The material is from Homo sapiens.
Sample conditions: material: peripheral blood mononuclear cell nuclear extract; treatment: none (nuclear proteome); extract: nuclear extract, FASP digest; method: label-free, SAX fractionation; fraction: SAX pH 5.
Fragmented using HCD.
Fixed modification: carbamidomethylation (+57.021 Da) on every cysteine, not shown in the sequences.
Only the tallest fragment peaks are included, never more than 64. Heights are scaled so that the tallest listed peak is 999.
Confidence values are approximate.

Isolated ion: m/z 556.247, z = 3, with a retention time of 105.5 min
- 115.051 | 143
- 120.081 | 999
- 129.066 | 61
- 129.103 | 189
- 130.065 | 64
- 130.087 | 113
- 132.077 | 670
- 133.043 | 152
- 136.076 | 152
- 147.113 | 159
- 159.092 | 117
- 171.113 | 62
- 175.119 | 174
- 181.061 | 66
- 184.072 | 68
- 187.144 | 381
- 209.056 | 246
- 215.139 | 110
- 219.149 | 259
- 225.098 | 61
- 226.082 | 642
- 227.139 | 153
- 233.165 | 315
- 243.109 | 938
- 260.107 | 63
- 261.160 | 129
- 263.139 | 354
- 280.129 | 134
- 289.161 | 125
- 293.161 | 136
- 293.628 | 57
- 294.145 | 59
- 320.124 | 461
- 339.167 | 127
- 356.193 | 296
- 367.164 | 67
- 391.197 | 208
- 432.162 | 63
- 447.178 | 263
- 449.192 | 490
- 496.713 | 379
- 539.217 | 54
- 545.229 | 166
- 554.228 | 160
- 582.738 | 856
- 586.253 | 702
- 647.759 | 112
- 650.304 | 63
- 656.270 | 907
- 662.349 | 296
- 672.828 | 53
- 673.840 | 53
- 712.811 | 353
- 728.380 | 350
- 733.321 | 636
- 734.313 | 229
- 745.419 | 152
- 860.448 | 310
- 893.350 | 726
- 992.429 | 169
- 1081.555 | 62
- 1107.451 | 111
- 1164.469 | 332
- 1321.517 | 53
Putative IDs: {"NQLFGDVCFHCNR": "very high"}
Theoretical neutral mass: 1665.7140 Da; Intensity explained: 65%; Backbone bonds with an ion: 11 of 12; Protein: LIM and senescent cell antigen-like-containing domain protein 1 (LIMS1, P48059); Protein's organism: Homo sapiens; Neutral mass: 1665.719 Da; Order taken from the database: N1-Q2
Peak annotations: immonium F 120.081, immonium C(cam) 133.043, y1 175.119, y3++ 225.098, b2-NH3 226.082, int(LF-CO) 233.165, b2 243.109, int(VC) 260.107, int(LF) 261.160, y2 289.161, y4++ 293.628, int(FGD) 320.124, b3-NH3 339.167, b3 356.193, y5++ 367.164, y3-NH3 432.162, y6++ 447.178, y3 449.192, y7++ 496.713, y8++ 554.228, y9++ 582.738, y4 586.253, y10-NH3++ 647.759, y10++ 656.270, y11++ 712.811, y5 733.321, y6 893.350, y7 992.429, y8 1107.451, y9 1164.469